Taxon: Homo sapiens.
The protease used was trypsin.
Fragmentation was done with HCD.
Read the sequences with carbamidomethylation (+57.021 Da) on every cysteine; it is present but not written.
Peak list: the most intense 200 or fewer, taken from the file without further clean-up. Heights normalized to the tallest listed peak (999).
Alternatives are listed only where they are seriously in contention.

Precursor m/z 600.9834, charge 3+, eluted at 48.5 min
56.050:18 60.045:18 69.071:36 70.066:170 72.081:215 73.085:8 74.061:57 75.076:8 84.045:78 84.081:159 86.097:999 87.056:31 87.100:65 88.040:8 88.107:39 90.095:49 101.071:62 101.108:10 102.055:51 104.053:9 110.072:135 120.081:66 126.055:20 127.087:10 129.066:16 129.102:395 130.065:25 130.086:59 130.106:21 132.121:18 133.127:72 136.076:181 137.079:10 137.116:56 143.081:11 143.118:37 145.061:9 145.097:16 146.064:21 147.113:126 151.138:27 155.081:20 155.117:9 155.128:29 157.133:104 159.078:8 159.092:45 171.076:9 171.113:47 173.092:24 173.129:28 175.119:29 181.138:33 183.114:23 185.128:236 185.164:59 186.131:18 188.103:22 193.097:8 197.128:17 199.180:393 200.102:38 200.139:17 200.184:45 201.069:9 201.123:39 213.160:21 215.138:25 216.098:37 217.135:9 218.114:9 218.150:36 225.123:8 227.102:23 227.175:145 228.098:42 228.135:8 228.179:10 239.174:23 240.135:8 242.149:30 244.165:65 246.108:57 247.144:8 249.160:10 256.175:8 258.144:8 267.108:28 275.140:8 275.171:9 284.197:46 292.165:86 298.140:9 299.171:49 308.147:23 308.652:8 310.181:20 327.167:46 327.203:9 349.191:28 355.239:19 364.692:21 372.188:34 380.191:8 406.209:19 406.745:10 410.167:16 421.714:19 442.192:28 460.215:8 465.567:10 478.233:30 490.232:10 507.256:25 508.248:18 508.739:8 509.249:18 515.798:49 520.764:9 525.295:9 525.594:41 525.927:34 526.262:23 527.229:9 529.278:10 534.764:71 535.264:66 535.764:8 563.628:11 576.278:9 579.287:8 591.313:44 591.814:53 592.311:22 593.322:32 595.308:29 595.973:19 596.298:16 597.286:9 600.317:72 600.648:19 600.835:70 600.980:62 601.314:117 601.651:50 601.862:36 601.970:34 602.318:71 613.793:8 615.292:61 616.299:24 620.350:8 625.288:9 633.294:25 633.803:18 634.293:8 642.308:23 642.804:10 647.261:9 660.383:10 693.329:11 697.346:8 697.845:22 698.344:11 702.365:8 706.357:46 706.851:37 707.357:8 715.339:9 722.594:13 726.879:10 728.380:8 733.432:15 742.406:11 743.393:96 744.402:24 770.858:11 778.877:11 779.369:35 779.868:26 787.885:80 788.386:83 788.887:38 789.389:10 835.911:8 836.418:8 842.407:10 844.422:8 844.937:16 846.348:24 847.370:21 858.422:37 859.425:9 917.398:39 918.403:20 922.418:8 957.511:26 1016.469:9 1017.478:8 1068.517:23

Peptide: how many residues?
Length: 15 residues.

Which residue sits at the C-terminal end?
K (lysine).

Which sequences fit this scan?
IIYKNTPENLHEMAK - 99%

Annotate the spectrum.
70.066 (immonium P); 74.061 (y1++); 84.045 (immonium E-H2O); 84.081 (immonium K-NH3); 86.097 (immonium L/I); 87.056 (immonium N); 87.100 (immonium L/I M+1); 101.108 (immonium K); 102.055 (immonium E); 104.053 (immonium M); 110.072 (immonium H); 129.102 (y1-H2O+); 130.086 (y1-NH3+); 130.106 (y1-H2O+ M+1); 136.076 (immonium Y); 137.079 (immonium Y M+1); 147.113 (y1+); 188.103 (internal NT-CO); 199.180 (a2+); 200.139 (y2-H2O+); 200.184 (a2+ M+1); 201.123 (y2-NH3+); 216.098 (internal NT); 218.150 (y2+); 227.102 (internal PE); 227.175 (b2+); 228.135 (internal NL); 228.179 (b2+ M+1); 267.108 (internal HE); 292.165 (internal YK); 308.147 (y5++); 349.191 (y3+); 364.692 (y6++); 380.191 (internal LHE); 406.209 (internal YKN); 421.714 (y7++); 442.192 (internal NTPE); 478.233 (y4+); 507.256 (internal YKNT); 525.594 (y13+++); 525.927 (y13+++ M+1); 526.262 (y13+++ M+2); 534.764 (y9++); 535.264 (y9++ M+1); 535.764 (y9++ M+2); 576.278 (y10-H2O++); 595.308 (precursor-NH3+++); 597.286 (y5-H2O+); 600.980 (precursor+++); 601.314 (precursor+++ M+1); 601.651 (precursor+++ M+2); 615.292 (y5+); 616.299 (y5+ M+1); 633.294 (y11-H2O++); 642.308 (y11++); 642.804 (y11++ M+1); 697.346 (y12-H2O++); 697.845 (y12-NH3++); 698.344 (y12-NH3++ M+1); 706.357 (y12++); 726.879 (b12++); 728.380 (y6+); 733.432 (b6+); 778.877 (y13-H2O++); 779.369 (y13-NH3++); 779.868 (y13-NH3++ M+1); 787.885 (y13++); 788.386 (y13++ M+1); 788.887 (y13++ M+2); 789.389 (y13++ M+3); 835.911 (y14-NH3++); 836.418 (y14-NH3++ M+1); 844.422 (y14++); 1068.517 (y9+)